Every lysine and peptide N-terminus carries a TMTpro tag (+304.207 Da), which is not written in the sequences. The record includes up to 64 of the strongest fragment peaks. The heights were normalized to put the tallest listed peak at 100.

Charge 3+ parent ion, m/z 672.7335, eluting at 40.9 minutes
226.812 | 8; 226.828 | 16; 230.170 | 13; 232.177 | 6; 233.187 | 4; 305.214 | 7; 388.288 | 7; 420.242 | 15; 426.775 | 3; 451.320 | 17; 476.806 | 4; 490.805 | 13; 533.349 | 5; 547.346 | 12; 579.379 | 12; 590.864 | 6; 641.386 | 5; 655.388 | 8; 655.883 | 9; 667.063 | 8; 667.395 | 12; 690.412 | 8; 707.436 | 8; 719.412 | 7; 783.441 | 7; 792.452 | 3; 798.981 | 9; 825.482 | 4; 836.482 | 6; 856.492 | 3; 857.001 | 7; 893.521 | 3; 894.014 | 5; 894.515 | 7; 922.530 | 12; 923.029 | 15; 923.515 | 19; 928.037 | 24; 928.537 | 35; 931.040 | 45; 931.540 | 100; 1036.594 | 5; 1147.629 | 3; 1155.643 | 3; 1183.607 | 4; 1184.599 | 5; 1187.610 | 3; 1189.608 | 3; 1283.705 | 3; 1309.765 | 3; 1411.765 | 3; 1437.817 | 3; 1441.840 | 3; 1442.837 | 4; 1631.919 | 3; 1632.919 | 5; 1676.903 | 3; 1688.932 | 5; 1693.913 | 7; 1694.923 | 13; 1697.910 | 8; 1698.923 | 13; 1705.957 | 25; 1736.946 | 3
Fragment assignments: y1 = 451.320, y2 = 579.379, y3 = 707.436, y4 = 836.482, y5 = 923.515, y6 = 1036.594, y8++ = 798.981, b1 = 420.242, b2++ = 426.775, b3++ = 490.805, b4++ = 547.346, b5++ = 590.864, b6 = 1309.765, b6++ = 655.388, b7 = 1437.817, b7++ = 719.412, b8++ = 783.441, y3-NH3 = 690.412, y7-NH3 = 1147.629, prec-NH3+++ = 667.063, intact tag = 305.214, b6++ isotope = 655.883, prec-NH3+++ isotope = 667.395
Proposed peptide: DKQLSEQQK
How sure: high
PTMs: only the fixed ones; Molecular formula: C69[13C]21H153N17[15N]6O27; Matched intensity: 31%; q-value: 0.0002; Neutral mass: 2015.179 Da

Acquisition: Proteins were subjected to digestion with trypsin. The instrument in this experiment was Orbitrap Fusion Lumos.